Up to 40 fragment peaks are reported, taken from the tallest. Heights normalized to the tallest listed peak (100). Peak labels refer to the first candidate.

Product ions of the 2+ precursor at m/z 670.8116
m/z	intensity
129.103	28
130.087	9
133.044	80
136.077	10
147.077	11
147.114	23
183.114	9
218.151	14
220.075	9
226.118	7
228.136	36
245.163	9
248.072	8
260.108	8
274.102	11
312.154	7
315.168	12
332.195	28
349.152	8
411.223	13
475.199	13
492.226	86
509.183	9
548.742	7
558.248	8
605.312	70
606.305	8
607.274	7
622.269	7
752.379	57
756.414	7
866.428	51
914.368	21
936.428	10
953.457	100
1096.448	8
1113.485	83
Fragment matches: y1-H2O = 129.103, y1-NH3 = 130.087, C(cam) immonium = 133.044, y1 = 147.114, y2 = 218.151, int(C[+57.0215]S-CO) = 220.075, b3 = 228.136, int(C[+57.0215]S) = 248.072, int(VC[+57.0215]) = 260.108, y3-NH3 = 315.168, y3 = 332.195, int(SNF) = 349.152, b5 = 475.199, y4 = 492.226, int(C[+57.0215]SNF) = 509.183, y5 = 605.312, y6 = 752.379, y7 = 866.428, y8-NH3 = 936.428, y8 = 953.457, y9 = 1113.485
Proposed sequence: AGVC[+57.0215]SNFLC[+57.0215]NAK
Confidence: confident, 99%
PTMs: carbamidomethylation on C4 and carbamidomethylation on C9 | Formula: C55H89N17O18S2 | Calculated monoisotopic mass: 1339.6013 Da | Share of listed intensity explained: 83% | Backbone bonds with an ion: 9 of 11

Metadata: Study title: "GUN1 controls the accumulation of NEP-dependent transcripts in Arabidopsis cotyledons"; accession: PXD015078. The sample analysed here came from Arabidopsis thaliana. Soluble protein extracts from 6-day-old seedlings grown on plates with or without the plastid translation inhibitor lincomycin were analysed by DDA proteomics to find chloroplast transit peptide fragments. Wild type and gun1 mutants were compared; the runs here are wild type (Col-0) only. Recorded for this sample: strain: Col-0; genotype: wild type; material: seedlings (cotyledons); treatment: lincomycin; time: 6 days after sowing; extract: soluble protein fraction. Protease used: trypsin. These spectra were measured on Q Exactive.